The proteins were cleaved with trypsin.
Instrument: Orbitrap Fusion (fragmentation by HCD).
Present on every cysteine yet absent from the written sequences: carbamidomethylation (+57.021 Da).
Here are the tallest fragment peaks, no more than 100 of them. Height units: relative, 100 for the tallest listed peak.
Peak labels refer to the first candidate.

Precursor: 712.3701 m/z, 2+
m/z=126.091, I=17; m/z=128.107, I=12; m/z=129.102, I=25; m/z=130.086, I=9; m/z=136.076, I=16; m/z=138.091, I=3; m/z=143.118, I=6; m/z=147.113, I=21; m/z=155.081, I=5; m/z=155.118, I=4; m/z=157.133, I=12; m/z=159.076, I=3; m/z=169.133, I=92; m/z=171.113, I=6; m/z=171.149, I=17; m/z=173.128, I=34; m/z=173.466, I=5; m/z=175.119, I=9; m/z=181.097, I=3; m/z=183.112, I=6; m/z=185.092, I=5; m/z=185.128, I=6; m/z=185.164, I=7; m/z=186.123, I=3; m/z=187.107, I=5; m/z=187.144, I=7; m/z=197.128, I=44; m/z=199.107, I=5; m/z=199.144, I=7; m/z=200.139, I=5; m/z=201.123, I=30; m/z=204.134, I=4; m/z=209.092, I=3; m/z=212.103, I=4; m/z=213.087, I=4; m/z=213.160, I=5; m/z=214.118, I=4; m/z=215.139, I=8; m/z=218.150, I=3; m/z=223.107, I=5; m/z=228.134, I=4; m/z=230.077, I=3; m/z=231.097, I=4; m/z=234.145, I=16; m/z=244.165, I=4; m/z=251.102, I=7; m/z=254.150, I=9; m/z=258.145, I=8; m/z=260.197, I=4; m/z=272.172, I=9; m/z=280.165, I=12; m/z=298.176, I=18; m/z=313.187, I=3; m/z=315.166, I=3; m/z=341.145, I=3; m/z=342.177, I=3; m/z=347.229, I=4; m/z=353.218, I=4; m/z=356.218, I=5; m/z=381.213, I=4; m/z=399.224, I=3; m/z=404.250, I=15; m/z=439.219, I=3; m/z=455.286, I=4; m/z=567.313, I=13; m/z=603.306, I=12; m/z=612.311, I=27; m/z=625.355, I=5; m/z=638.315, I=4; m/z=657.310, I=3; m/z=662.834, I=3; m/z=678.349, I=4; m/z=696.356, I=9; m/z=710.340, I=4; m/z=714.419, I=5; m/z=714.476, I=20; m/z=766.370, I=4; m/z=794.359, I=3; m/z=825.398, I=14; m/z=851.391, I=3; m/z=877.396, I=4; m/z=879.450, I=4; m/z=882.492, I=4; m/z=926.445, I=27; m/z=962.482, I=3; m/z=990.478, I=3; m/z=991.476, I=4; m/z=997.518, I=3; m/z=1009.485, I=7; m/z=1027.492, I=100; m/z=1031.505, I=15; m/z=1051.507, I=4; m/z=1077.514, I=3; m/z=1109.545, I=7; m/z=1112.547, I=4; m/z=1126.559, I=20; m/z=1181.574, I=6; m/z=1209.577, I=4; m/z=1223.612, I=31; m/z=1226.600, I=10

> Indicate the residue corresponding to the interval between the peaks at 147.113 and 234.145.
gap=87.032; residue=serine (S); residue mass=87.032

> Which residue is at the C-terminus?
Lysine, written K.

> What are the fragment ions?
mz,ion
147.113,y1
234.145,y2
347.229,y3
404.250,y4
567.313,y5
696.356,y6
825.398,y7
926.445,y8
1027.492,y9
1126.559,y10
1223.612,y11
612.311,y11 2+
662.834,y12 2+
201.123,b2
298.176,b3
1077.514,b10
129.102,y1-H2O
130.086,y1-NH3
678.349,y6-H2O
1009.485,y9-H2O
603.306,y11-H2O 2+
183.112,b2-H2O
280.165,b3-H2O
173.128,a2
143.118,int(GL-CO)
169.133,int(PV-CO)
171.113,int(GL)
181.097,int(TP-H2O)
197.128,int(PV)
199.107,int(TP)
213.087,int(TE-H2O)
231.097,int(TE)
258.145,int(GLS)
399.224,int(TPVT)
657.310,int(PVTTEE)
136.076,Y immonium

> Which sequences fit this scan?
VTPVTTEEYGLSK, firm, 99%

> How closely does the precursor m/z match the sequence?
That is an error of +1.0 ppm, since the calculated m/z is 712.3694.

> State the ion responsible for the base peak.
The peak at m/z 1027.492 is assigned to y9, which represents the last 9 residues (TTEEYGLSK), charge 1+.